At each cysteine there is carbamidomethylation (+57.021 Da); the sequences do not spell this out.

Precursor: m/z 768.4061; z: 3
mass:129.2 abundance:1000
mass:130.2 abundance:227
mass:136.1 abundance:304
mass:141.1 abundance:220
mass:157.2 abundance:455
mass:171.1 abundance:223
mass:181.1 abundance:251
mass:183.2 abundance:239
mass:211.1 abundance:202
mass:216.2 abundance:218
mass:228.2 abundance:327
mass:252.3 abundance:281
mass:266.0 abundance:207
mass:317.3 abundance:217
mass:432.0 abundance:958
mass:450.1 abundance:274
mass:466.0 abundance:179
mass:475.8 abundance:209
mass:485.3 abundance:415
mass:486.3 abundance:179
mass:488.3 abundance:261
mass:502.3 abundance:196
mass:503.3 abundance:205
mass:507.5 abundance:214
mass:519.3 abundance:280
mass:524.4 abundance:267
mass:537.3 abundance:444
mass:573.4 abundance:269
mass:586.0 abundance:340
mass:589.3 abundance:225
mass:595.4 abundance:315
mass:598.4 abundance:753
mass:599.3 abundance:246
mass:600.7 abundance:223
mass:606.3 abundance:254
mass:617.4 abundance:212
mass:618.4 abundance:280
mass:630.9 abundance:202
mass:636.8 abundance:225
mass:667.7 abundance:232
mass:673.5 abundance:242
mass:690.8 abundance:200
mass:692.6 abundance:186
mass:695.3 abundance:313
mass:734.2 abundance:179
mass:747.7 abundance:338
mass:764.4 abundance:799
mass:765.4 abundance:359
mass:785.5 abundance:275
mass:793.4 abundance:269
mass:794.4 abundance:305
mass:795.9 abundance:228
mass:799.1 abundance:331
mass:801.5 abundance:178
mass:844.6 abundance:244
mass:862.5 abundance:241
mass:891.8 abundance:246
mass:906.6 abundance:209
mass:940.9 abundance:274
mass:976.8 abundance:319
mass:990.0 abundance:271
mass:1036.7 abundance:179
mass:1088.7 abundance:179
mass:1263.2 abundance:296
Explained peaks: a2 or y1-H2O 129.2 | b2 157.2 | b3 228.2 | y3 317.3 | y8 2+ 432.0 | y9 2+ 488.3 | y6 598.4 | y6 13C 599.3 | b8-NH3 695.3 | y14-H3PO4 2+ or y13 2+ 747.7 | y8-H3PO4 764.4 | b16-H2O 2+ or y8-H2O 844.6 | y8 862.5 | y18 2+ 990.0 | y10 1088.7
Putative IDs: {"GVAPTASKPQT[Phospho]PILPS[Phospho]PALAVK": "80%", "GVAPTAS[Phospho]KPQTPILPS[Phospho]PALAVK": "10%", "GVAPT[Phospho]ASKPQTPILPS[Phospho]PALAVK": "5%"}
Too few site-determining ions to place the modification firmly.
Source protein: GLC7-interacting protein 3 (GIP3, Q03016); Organism: Saccharomyces cerevisiae

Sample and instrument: The origin of the sample is Saccharomyces cerevisiae. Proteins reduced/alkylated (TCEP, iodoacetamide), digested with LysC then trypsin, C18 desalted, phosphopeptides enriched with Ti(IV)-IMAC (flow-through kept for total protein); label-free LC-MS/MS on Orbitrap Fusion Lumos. Enzyme used for proteolysis: trypsin. The mass spectrometer used for acquisition was Orbitrap Fusion Lumos. Fragment m/z values are accurate only to about 0.5.